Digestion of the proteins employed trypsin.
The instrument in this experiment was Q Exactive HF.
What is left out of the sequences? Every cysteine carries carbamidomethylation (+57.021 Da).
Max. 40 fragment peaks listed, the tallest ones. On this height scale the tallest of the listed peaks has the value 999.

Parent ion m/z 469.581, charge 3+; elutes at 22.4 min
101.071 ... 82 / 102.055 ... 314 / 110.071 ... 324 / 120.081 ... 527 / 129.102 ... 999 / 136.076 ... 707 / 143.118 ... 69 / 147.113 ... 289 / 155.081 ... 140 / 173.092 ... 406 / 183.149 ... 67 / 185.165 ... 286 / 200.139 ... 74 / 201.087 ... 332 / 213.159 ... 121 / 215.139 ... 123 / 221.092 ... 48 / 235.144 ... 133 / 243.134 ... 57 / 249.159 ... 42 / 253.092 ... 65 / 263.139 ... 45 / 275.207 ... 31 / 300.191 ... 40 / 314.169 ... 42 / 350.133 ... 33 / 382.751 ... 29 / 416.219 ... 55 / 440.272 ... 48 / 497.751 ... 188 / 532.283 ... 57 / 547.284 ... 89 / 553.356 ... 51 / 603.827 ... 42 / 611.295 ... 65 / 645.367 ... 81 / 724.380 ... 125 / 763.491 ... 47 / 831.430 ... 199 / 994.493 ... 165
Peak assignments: 147.11 = y1 | 532.28 = y4 | 645.37 = y5 | 831.43 = y7 | 416.22 = y7 2+ | 994.49 = y8 | 497.75 = y8 2+ | 547.28 = y9 2+ | 603.83 = y10 2+ | 201.09 = b2 | 314.17 = b3 | 129.10 = y1-H2O | 173.09 = a2 | 350.13 = int YGE | 102.06 = imm E | 136.08 = imm Y
Match: AEIVYGEIDRNK
ID confidence: confident
Chemical formula: C61H99N17O21; Calculated monoisotopic mass: 1405.7201 Da; Bonds covered: 7 of 11; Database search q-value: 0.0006; Neutral mass: 1405.721 Da